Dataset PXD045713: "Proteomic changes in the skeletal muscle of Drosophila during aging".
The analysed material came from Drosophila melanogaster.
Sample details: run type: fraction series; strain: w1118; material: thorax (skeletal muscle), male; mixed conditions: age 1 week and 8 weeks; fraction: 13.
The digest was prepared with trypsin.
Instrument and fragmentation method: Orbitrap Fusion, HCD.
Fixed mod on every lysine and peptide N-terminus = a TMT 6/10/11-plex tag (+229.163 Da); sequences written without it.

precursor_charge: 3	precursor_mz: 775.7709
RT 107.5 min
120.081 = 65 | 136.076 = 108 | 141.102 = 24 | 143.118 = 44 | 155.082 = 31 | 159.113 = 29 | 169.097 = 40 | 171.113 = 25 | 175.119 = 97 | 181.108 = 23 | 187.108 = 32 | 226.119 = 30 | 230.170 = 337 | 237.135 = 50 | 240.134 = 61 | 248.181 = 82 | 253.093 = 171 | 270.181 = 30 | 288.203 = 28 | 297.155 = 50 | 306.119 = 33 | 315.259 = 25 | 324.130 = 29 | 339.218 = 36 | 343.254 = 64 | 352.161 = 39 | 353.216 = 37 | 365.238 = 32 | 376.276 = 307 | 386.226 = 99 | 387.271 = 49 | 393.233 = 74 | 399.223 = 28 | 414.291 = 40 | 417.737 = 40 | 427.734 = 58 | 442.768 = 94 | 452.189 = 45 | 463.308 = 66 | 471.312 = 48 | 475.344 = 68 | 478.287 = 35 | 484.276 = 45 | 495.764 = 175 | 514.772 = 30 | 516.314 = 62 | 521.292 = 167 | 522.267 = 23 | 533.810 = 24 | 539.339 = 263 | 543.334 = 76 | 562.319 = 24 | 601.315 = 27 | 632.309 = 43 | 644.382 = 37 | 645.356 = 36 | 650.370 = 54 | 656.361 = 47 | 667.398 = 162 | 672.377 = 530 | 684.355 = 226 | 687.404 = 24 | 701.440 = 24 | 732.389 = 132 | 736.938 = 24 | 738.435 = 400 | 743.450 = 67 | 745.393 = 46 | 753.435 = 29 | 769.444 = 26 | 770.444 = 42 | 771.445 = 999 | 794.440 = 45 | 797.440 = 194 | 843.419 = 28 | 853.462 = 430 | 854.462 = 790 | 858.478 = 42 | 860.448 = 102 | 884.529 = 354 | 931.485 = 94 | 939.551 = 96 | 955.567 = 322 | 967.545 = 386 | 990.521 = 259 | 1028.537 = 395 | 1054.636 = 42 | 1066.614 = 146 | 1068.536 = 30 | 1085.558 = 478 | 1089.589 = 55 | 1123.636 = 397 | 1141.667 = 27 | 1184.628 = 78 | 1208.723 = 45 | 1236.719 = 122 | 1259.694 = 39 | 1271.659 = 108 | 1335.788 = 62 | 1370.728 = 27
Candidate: YQYLGIVGLVHDAQYK
ID confidence: 0.99
Other possibilities: none found
Modified residues: only the fixed ones | Molecular formula: C104[13C]8H171N23[15N]2O28 | Precursor mass error: -1.1 ppm | Share of listed intensity explained: 50% | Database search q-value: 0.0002 | Protein's organism: Drosophila melanogaster | Order not fixed by the main ion series: none
Fragment matches: 854.462 (b5), 853.462 (y5), 738.435 (y4), 1123.636 (b8), 967.545 (b6), 230.170 (cleaved tag), 376.276 (y1), 539.339 (y2), 990.521 (y6), 684.355 (b3), 797.440 (b4), 495.764 (y6²⁺), 253.093 (int. HD), 521.292 (b2), 667.398 (y3), 1066.614 (b7), 1236.719 (b9), 136.076 (imm. Y), 939.551 (a6), 393.233 (b1), 1335.788 (b10), 1089.589 (y7), 650.370 (y3-NH3), 237.135 (int. VH), 656.361 (a3), 794.440 (b12²⁺), 1208.723 (a9), 452.189 (int. HDAQ), 143.118 (int. LG-CO), 1259.694 (y9), 352.161 (int. VHD), 365.238 (a1), 270.181 (int. GIV), 324.130 (int. HDA), 769.444 (a4), 171.113 (int. LG)